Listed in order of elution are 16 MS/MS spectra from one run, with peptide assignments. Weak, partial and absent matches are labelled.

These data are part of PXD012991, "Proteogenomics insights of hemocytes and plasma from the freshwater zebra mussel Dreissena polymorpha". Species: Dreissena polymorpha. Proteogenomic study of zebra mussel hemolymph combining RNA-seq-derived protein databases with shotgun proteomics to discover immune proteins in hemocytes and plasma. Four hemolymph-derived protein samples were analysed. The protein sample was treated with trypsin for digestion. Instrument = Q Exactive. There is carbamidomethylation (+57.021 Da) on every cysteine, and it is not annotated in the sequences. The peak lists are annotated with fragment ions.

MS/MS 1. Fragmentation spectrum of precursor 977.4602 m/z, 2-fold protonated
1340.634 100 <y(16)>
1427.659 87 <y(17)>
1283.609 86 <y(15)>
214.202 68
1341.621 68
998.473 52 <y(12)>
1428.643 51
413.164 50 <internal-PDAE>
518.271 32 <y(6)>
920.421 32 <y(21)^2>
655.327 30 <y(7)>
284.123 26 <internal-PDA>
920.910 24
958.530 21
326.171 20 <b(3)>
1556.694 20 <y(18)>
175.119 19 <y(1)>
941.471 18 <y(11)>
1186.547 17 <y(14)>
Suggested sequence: LPDAESGPSTGGGTAHGGGTAR selected as M+1
Confidence: 99%
Competing matches: nothing close
Modified residues: none | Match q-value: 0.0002 | Protein match: JmjC domain-containing protein (DPMN_111514, A0A9D4QP36)

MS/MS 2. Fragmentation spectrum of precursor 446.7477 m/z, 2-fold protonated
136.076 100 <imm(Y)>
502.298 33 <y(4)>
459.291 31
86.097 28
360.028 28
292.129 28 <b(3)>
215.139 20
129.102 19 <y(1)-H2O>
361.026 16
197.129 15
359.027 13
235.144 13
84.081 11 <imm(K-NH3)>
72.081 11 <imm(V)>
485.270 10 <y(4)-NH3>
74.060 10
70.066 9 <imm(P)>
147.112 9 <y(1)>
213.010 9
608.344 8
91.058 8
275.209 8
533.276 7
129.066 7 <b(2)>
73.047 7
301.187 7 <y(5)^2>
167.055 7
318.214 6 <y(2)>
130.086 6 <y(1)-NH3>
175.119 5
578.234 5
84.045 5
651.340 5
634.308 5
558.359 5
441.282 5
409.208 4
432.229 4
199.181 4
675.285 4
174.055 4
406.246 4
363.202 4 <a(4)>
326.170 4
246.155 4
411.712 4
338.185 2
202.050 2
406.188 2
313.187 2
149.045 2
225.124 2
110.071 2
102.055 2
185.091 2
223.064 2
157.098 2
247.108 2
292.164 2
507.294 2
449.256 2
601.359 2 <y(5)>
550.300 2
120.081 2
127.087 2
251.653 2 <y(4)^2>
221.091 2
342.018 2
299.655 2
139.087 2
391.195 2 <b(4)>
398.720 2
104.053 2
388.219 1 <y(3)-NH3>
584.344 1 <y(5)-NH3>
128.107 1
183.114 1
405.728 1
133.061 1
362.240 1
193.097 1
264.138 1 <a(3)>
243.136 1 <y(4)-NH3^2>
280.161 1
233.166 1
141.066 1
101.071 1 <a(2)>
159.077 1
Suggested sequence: AGYVPSK(carb)K
Confidence: 85%
Competing matches: nothing close
Modified residues: carbamylation on K7 | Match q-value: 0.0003 | Protein match: Coronin (DPMN_178952, A0A9D4EDQ1)

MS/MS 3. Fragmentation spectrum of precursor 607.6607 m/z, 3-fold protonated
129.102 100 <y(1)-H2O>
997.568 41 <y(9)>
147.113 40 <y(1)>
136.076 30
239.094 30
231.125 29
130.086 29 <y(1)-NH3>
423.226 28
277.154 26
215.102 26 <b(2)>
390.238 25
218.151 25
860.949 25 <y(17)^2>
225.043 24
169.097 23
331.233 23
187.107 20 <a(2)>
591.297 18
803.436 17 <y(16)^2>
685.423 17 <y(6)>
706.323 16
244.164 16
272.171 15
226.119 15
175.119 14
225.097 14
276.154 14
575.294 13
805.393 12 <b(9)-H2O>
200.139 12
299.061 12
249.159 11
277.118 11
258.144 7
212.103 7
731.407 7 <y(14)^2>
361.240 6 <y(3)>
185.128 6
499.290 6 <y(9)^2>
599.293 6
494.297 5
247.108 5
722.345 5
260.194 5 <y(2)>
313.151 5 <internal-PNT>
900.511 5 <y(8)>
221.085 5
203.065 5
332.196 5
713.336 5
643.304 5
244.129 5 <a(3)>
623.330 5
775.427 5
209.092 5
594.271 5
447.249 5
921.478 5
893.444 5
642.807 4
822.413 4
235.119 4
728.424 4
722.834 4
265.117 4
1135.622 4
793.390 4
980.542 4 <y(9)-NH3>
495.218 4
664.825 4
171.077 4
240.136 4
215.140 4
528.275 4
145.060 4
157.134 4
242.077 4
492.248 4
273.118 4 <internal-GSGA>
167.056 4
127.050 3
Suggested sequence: VDGSGAAKHPNTPQVTLK selected as M+1
Confidence: 99%
Competing matches: nothing close
Modified residues: none | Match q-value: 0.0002 | Protein match: Uncharacterized protein (DPMN_118691, A0A9D4JRB3)

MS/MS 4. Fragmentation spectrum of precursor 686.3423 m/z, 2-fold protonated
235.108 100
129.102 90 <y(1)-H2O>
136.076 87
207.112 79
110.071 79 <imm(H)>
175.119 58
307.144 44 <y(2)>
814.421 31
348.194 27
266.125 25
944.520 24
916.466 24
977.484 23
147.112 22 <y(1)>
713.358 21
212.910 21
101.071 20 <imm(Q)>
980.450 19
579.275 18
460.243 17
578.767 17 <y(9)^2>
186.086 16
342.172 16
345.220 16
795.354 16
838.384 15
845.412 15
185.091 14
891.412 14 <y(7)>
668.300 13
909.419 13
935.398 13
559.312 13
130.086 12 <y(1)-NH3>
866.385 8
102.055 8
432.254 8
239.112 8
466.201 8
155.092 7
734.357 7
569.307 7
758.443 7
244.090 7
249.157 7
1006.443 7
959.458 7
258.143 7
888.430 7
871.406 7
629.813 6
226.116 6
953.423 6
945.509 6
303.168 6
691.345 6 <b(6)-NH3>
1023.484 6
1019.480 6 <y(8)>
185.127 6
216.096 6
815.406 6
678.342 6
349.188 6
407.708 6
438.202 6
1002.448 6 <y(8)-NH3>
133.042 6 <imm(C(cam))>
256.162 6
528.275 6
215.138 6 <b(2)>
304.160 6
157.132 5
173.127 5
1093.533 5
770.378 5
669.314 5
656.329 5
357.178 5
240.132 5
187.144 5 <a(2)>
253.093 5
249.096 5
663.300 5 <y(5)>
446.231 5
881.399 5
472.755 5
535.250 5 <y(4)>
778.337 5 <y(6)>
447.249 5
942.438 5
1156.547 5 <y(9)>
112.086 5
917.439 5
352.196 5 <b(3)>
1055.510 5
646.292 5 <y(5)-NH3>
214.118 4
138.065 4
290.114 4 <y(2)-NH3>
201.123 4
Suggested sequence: ITHQLDQLDCK selected as M+1
Confidence: 95%
Competing matches: nothing close
Modified residues: only the fixed ones | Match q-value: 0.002 | Protein match: Caspase family p20 domain-containing protein (DPMN_015866, A0A9D4NDG6)

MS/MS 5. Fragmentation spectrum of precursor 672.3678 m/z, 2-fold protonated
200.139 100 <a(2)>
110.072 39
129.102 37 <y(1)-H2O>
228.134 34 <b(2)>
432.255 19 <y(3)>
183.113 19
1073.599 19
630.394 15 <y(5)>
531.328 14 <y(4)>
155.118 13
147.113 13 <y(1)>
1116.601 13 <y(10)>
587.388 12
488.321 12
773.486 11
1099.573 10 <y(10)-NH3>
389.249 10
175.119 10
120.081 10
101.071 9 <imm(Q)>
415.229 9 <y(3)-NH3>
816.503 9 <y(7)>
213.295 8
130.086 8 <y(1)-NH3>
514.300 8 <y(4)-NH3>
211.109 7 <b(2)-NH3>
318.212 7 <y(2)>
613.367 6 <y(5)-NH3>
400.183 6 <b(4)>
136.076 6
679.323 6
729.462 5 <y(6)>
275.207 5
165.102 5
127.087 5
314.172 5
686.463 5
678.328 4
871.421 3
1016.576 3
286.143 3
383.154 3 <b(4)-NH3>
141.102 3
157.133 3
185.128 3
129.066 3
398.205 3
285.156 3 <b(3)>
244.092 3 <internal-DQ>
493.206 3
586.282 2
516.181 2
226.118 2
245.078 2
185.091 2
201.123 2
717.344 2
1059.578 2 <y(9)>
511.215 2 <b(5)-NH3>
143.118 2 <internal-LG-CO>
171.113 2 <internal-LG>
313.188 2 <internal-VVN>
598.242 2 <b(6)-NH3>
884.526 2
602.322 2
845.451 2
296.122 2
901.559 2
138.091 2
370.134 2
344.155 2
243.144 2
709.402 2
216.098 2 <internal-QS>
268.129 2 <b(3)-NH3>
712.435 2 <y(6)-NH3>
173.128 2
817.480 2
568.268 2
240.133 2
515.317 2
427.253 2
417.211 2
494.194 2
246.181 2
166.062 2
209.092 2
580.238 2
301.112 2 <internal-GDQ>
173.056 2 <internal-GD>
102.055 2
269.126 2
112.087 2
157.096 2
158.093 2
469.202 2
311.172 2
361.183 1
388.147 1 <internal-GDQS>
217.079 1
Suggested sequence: NLGDQSVVVNK(carb)K
Confidence: 90%
Competing matches: nothing close
Modified residues: carbamylation on K11 | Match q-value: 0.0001 | Protein match: Dolichyl-diphosphooligosaccharide--protein glycosyltransferase subunit 2 (DPMN_069810, A0A9D3YZQ2)

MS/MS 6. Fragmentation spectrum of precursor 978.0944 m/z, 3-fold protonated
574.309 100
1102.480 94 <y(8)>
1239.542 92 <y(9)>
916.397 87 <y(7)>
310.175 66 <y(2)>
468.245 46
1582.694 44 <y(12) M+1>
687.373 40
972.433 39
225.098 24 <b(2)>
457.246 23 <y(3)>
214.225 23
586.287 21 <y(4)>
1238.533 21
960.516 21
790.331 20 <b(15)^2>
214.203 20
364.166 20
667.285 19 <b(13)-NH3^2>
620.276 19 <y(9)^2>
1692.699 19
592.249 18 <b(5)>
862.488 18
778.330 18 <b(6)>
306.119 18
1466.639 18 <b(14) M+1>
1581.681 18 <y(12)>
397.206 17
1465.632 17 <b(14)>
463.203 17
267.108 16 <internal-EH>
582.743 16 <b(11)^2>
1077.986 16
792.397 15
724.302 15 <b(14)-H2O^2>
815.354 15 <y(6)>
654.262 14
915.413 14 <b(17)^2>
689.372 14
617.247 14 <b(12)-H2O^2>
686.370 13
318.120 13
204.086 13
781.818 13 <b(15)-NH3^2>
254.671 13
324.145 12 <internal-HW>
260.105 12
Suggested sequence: HSEHTWGSAGNSVDNIHWTNDEFYK selected as M+1
Confidence: 95%
Competing matches: nothing close
Modified residues: none | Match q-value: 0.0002 | Protein match: Glycoside hydrolase family 38 N-terminal domain-containing protein (DPMN_140453, A0A9D4JLR3)

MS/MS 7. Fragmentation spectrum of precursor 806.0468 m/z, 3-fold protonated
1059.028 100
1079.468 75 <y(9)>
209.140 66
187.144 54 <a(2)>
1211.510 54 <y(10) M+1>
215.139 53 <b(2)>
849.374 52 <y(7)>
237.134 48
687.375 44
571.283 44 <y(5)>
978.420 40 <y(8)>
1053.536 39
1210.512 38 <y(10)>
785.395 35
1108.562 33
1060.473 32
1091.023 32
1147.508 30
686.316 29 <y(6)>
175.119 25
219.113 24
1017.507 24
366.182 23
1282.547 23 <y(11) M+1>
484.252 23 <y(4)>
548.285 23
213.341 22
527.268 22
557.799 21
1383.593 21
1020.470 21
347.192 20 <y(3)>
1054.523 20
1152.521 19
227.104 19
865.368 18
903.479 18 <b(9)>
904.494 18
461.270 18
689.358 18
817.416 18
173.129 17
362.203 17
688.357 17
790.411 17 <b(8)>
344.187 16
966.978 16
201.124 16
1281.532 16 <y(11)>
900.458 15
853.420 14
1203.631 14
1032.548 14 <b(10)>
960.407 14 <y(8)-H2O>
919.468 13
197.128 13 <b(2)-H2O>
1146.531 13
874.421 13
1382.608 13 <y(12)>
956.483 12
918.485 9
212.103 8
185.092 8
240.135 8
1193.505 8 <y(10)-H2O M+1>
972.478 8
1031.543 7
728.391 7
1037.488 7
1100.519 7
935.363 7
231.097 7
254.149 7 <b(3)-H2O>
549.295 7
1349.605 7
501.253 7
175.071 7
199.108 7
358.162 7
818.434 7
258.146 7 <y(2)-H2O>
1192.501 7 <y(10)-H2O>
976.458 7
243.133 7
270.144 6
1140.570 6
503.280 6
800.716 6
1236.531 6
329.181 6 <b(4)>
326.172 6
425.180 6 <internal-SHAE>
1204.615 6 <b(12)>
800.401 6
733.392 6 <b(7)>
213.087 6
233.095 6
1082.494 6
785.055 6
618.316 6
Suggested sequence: LTGGFKEGLQ(deam)TAMTEYDSHAEK selected as M+2
Confidence: 65%
Competing matches: LTGGFKEGLQTAMTEYDSHAEK selected as M+3 - 25%
Protein match: Tetraspanin (DPMN_190152, A0A9D4DVE7)

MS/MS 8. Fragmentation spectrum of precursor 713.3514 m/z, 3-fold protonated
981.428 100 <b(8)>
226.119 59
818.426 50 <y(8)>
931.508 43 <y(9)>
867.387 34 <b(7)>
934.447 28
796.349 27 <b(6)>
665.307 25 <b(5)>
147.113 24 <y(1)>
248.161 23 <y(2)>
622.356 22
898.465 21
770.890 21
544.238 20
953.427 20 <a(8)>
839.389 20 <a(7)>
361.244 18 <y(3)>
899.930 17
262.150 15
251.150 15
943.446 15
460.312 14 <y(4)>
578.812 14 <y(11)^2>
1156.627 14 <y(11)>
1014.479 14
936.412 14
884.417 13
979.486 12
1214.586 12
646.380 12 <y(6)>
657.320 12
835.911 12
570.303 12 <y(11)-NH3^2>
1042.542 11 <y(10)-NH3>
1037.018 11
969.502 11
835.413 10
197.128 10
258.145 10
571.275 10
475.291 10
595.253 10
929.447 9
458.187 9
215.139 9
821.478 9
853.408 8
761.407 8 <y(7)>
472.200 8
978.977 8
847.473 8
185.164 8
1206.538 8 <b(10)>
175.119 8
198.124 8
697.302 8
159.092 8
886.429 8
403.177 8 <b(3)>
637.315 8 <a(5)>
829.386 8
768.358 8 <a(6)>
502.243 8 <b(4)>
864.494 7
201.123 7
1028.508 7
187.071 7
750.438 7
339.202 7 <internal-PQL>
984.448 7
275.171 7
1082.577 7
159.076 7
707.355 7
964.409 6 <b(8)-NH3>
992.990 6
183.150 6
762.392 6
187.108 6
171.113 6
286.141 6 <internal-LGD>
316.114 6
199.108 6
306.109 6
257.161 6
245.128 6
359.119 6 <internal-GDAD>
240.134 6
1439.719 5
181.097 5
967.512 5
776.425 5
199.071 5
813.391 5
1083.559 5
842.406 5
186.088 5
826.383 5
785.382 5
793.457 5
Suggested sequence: MRDVYMANPQLGDADVLTK selected as M+1
Confidence: 99%
Competing matches: nothing close
Modified residues: none | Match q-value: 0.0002 | Protein match: Formin-binding protein 1-like (DPMN_154553, A0A9D4FR11)

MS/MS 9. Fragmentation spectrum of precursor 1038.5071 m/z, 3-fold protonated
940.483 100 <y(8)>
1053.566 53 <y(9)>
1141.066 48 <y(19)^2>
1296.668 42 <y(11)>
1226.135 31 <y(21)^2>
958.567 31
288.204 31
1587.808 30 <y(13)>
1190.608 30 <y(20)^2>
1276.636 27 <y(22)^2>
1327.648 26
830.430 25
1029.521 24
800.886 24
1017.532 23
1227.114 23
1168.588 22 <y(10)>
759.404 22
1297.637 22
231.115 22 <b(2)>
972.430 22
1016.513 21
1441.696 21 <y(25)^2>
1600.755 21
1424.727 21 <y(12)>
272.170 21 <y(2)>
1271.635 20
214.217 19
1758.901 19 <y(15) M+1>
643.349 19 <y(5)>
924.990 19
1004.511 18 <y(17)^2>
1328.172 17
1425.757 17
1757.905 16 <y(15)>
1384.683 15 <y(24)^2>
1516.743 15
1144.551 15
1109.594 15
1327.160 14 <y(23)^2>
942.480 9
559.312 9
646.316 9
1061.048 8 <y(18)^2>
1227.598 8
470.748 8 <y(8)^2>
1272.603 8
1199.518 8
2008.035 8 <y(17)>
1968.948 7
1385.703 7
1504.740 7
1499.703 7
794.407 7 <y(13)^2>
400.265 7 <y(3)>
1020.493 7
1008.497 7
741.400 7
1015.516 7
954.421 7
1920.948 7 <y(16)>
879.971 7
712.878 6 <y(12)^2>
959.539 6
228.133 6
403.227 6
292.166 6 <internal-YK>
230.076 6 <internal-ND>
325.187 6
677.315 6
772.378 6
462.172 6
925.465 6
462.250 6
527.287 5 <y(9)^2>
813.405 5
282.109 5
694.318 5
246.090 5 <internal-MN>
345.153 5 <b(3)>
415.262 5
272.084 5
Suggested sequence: VMNDTTAVCLSYGIYKQDLPAENEKPR selected as M+1
Confidence: 98%
Competing matches: nothing close
Modified residues: only the fixed ones | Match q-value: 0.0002 | Protein match: Uncharacterized protein (DPMN_113168, A0A9D4KHY8)

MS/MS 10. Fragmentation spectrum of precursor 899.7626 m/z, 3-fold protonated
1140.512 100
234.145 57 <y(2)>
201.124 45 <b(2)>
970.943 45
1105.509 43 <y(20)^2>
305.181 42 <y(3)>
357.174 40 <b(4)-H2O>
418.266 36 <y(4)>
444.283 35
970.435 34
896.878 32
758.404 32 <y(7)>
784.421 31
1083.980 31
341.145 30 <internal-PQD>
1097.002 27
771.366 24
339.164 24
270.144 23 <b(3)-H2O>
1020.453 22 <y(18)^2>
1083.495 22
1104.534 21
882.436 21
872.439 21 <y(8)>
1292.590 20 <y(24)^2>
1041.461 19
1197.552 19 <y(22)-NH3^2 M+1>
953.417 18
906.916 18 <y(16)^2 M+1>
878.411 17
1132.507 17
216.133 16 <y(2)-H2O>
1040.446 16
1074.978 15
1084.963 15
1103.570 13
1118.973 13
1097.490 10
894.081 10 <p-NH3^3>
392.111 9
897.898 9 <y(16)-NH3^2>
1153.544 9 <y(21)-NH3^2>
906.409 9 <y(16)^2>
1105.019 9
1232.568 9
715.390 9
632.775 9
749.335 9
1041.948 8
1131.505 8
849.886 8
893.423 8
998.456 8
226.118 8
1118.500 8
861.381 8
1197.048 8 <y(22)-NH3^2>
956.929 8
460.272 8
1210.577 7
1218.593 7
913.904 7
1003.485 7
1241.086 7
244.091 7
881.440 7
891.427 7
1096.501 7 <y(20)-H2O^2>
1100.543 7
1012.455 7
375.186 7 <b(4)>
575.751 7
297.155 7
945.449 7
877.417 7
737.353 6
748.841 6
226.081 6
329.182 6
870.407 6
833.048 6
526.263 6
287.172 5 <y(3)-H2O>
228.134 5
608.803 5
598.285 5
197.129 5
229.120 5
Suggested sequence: LSSSIGINNPENPYTTVNPQDIASK plus a calcium ion in place of two protons (+37.947 Da), site not determined
Confidence: 40%
Competing matches: nothing close

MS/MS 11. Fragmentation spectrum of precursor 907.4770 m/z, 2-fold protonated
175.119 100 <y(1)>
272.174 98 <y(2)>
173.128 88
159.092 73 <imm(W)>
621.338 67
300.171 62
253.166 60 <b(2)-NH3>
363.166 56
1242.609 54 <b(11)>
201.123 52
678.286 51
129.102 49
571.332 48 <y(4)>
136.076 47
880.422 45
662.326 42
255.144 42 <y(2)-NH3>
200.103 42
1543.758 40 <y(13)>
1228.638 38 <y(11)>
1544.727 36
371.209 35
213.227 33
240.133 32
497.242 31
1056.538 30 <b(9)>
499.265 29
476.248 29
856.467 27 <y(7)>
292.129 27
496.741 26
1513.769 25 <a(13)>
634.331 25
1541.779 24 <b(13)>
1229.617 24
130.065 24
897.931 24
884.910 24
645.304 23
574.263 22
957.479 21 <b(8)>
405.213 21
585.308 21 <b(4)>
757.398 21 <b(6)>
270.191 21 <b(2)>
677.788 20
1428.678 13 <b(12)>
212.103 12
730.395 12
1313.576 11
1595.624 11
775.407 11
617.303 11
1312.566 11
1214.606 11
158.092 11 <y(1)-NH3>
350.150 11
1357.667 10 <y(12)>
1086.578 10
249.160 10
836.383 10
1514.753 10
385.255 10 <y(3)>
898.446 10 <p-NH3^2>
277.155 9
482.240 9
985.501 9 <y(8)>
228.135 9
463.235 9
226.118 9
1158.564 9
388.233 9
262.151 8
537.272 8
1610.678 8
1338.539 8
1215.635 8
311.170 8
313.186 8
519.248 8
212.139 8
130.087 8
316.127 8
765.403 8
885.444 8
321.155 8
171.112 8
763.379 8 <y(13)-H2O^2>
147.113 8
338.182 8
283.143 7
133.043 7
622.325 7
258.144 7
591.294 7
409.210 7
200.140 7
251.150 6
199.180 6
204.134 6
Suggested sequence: IRWEATAEVGEWIPR selected as M+1
Confidence: 99%
Competing matches: nothing close
Modified residues: none | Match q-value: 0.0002

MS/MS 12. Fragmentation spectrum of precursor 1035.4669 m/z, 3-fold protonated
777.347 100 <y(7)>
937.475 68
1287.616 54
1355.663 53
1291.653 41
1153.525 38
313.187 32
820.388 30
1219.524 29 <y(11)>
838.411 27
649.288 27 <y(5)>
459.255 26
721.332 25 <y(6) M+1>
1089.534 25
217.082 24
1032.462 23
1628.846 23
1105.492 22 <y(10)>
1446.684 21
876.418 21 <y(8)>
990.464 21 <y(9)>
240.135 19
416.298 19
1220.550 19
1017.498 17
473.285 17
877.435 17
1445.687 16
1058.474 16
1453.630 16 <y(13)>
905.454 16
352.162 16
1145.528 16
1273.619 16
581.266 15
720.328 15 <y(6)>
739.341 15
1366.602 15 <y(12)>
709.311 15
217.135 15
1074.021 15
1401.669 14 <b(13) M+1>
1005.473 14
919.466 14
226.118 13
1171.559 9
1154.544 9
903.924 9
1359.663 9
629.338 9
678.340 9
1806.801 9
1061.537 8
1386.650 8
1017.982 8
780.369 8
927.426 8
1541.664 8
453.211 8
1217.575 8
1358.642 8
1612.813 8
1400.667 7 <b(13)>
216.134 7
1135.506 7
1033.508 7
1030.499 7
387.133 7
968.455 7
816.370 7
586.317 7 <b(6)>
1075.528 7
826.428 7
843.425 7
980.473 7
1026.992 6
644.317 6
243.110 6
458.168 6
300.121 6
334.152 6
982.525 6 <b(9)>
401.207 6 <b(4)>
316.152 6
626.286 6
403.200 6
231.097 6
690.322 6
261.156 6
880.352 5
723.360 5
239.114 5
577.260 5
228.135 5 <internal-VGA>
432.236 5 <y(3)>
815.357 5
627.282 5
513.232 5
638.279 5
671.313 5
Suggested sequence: AIDTGKPLWSSEDYSSFNDNVGAGCWAR selected as M+1
Confidence: 99%
Competing matches: nothing close
Modified residues: only the fixed ones | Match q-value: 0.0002 | Protein match: galactosylceramidase (DPMN_080431, A0A9D4BJ83)

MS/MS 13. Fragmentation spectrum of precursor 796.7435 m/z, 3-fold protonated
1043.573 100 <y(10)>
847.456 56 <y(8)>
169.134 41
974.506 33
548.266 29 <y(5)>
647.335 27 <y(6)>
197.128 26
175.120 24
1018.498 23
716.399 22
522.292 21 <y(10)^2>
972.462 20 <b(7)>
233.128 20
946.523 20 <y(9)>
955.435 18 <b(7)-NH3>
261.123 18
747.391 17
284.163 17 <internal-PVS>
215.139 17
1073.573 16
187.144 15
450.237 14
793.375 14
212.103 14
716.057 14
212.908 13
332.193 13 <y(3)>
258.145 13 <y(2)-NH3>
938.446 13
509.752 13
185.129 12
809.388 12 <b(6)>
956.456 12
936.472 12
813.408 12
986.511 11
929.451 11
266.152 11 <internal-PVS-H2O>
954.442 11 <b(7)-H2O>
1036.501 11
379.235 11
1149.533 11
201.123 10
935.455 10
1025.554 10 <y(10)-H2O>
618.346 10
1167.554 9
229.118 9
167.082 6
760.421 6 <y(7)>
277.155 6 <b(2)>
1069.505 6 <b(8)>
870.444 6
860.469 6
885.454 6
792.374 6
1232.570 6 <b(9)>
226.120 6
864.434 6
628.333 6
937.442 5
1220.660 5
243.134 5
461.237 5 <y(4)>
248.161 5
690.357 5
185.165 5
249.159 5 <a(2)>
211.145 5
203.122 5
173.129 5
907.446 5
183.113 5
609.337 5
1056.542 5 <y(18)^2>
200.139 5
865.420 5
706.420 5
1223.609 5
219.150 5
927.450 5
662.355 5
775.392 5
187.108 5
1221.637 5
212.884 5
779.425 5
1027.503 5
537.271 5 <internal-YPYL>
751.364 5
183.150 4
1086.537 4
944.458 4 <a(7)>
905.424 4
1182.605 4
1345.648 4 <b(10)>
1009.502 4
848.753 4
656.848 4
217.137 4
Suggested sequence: YLMK(carb)TEYPYLPVSIVSEGQK
Confidence: 40%
Competing matches: nothing close

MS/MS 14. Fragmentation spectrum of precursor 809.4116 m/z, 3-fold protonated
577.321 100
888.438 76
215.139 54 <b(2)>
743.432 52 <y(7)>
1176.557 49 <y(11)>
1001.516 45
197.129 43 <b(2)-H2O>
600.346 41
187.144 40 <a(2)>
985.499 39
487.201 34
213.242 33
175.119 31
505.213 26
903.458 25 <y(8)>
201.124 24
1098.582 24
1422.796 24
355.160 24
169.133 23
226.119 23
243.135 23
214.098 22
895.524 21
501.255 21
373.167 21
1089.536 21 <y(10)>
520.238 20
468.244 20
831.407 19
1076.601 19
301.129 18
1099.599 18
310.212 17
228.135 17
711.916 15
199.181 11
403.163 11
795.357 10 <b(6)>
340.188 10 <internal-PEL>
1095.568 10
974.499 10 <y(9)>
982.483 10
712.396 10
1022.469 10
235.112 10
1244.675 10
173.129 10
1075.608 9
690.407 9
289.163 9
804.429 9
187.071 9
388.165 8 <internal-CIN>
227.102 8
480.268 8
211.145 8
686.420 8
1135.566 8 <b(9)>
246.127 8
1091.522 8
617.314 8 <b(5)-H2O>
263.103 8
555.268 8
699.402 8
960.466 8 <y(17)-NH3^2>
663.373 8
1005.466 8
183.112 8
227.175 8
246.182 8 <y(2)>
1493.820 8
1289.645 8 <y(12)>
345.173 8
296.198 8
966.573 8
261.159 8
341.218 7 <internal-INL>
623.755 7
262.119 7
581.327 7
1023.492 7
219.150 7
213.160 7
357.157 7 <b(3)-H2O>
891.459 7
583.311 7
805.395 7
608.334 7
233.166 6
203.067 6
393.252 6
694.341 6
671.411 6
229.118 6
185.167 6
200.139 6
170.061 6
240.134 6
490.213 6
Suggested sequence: LTCLFCINLLSDACGPELTVK selected as M+2
Confidence: 98%
Competing matches: nothing close
Modified residues: only the fixed ones | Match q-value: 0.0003 | Protein match: Phosphatase PP2A regulatory subunit A/Splicing factor 3B subunit 1-like HEAT repeat domain-containing protein (DPMN_058194, A0A9D4C1Q3)

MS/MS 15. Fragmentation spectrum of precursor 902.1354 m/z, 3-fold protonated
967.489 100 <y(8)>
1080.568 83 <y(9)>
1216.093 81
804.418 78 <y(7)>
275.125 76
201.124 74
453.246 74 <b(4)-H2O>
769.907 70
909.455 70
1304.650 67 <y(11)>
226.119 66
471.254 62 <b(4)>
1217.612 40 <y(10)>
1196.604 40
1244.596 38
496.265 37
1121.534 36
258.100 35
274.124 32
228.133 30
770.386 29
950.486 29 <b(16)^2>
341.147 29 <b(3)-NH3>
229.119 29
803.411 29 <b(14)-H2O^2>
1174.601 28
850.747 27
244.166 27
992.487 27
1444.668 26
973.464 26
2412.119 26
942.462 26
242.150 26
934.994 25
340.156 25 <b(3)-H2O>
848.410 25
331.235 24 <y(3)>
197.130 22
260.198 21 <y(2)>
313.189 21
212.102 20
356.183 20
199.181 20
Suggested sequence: NDKLNQELSMLLSHLYWATDALK selected as M+1
Confidence: 90%
Competing matches: nothing close
Modified residues: none | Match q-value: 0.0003 | Protein match: NADPH-dependent FMN reductase-like domain-containing protein (DPMN_187333, A0A9D4DRC7)

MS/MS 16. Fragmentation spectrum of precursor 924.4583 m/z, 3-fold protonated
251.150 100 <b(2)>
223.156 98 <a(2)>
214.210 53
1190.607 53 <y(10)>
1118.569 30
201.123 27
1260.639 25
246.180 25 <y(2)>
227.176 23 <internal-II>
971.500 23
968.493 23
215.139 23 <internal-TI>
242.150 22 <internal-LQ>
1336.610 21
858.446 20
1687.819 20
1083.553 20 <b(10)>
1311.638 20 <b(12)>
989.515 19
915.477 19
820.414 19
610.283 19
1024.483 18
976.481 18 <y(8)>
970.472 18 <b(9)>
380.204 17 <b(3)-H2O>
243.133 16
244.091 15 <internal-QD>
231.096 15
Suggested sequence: HLFDGTIDAIIDHMTLMLQDQDVK selected as M+2
Confidence: 90%
Competing matches: nothing close
Modified residues: none | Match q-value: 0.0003